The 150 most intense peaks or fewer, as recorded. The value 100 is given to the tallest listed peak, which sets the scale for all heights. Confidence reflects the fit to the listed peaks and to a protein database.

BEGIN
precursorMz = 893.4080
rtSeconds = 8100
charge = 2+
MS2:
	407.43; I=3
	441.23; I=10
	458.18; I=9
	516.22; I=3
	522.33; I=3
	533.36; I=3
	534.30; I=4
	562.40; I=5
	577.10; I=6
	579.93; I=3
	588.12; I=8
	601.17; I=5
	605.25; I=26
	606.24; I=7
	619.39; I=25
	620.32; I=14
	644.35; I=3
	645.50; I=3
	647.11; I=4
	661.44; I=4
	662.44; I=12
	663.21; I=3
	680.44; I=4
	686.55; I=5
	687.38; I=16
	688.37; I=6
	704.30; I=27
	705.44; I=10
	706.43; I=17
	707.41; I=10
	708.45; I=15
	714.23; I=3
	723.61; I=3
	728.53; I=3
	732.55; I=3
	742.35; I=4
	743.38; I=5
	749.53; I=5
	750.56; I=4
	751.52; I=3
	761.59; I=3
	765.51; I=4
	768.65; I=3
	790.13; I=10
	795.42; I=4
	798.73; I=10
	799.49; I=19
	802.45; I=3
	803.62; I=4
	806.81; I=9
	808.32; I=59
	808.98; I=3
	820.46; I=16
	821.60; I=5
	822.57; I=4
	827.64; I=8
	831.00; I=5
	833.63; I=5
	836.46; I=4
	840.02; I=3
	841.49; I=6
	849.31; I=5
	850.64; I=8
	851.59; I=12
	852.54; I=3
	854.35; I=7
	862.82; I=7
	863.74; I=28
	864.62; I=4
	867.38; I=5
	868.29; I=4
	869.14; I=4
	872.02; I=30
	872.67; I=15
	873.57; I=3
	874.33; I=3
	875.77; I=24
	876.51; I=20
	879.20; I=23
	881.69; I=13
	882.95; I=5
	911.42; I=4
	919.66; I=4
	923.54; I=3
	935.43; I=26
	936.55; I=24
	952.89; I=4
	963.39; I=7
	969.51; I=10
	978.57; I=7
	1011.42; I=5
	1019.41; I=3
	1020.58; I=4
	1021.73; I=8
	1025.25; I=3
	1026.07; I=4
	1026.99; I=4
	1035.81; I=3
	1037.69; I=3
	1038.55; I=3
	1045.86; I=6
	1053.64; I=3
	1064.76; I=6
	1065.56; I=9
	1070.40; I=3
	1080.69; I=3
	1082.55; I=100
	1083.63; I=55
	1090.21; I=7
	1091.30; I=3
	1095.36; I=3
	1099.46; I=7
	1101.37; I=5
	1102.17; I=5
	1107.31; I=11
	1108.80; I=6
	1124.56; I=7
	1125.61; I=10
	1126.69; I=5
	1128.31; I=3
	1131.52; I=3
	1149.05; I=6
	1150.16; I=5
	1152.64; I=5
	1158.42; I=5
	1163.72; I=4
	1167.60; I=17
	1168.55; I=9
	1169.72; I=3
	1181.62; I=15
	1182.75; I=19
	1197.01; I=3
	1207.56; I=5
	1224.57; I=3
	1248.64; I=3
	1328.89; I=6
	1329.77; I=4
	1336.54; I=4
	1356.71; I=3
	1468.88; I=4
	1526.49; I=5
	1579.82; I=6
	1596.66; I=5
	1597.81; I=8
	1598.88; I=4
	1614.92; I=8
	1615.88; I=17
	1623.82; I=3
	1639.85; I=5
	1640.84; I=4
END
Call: [Carbamyl]-QGNDFVFDNSPDFLK
Conf.: 0.85
Lower-ranked matches: none
Mods: carbamylation on the N-terminus
Elemental formula: C80H112N20O27
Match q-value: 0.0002
Protein: Aldo-keto reductase IolS (iolS, P46336)
Location: 90-104
Observed mass: 1784.801 Da
Order taken from the database: G2-D4, F13-K15
Labelled peaks: y3 407.43 | b4-NH3 441.23 | b4 458.18 | y4 522.33 | b5 605.25 | b5 isotope 606.24 | y5 619.39 | b6-NH3 687.38 | b6 704.30 | b6 isotope 705.44 | y6 706.43 | y6 isotope 707.41 | y7-H2O 802.45 | y14++ 808.32 | y7 820.46 | y7 isotope 821.60 | y8 935.43 | y9-NH3 1065.56 | y9 1082.55 | y9 isotope 1083.63 | b10 1167.60 | b10 isotope 1168.55 | y10 1181.62 | y14-NH3 1597.81 | y14-NH3 isotope 1598.88 | y14 1614.92

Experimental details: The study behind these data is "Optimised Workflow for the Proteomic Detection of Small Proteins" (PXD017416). The sample was taken from Bacillus subtilis subsp. subtilis str. 168. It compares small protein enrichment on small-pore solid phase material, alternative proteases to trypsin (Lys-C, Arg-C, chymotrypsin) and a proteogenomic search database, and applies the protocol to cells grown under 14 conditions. Experimental condition: strain: 168 trp+; material: cells; extract: Lys-C digest; method: LTQ Orbitrap Elite, CID. Digested with trypsin. Precursors were fragmented using CID. MS2 resolution: low (0.5 m/z tolerance).